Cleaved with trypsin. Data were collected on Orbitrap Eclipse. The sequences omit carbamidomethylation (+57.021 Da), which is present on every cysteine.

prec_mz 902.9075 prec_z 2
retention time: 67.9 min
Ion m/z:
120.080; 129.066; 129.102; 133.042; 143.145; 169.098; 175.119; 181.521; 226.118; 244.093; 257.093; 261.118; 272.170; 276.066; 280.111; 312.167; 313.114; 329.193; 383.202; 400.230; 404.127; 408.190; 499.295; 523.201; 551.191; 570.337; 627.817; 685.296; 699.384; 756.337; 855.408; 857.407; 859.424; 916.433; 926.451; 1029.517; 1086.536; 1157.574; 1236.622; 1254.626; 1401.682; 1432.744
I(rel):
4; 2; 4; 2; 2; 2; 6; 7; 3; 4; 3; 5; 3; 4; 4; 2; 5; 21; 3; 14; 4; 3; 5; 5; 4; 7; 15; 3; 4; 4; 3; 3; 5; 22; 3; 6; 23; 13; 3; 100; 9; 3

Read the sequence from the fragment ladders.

The precursor's neutral mass is 1803.800 Da, given m/z 902.9075 and charge 2+.

y ladder (C-terminus first), start = water + proton (19.018):
y1 175.119: +156.101 = R
y3 329.193: +154.074 = possibly G + P (order not shown)
y4 400.230: +71.037 = A
y5 499.295: +99.065 = V
y6 570.337: +71.042 = A
y7 699.384: +129.047 = E
y9 916.433: +217.049 = possibly C(+57.02) + G (order not shown)
y10 1029.517: +113.084 = L/I
y11 1086.536: +57.019 = G
y12 1157.574: +71.038 = A
y13 1254.626: +97.052 = P
MH+ minus the last y ion: 550.18 = a stretch of undetermined residues

From a start of one proton (1.007), the b ions read from the N-terminal end:
b? 129.066: +128.059 = possibly Q, or A + G (order not shown)
b? 244.093: +115.027 = D
b? 404.127: +160.034 = C(+57.02)
b? 551.191: +147.064 = F

From these steps alone: [gap 128.059]DCFPAGL[gap 217.049]EAVA[gap 154.074]R. L = Leu or Ile.

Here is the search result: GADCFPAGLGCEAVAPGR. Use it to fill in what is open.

128.059: GA, 128.059 by calculation
217.049: GC[Carbamidomethyl], 217.052 by calculation
154.074: PG, 154.074 by calculation
Whole peptide: calculated 1803.803 Da, measured 1803.800.

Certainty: 0.99
Fragment ions:
- 1254.626: y13+
- 1086.536: y11+
- 916.433: y9+
- 329.193: y3+
- 627.817: y13++
- 400.230: y4+
- 1157.574: y12+
- 570.337: y6+
- 1029.517: y10+
- 175.119: y1+
- 499.295: y5+
- 244.093: b3+
- 404.127: b4+
- 699.384: y7+
- 276.066: internal-DC
- 551.191: b5+
- 120.080: immonium F
- 383.202: y4-NH3+
- 226.118: internal-PAG
- 1236.622: y13-H2O+
- 312.167: y3-NH3+
- 129.066: b2+
- 133.042: immonium C(cam)
- 169.098: internal-PA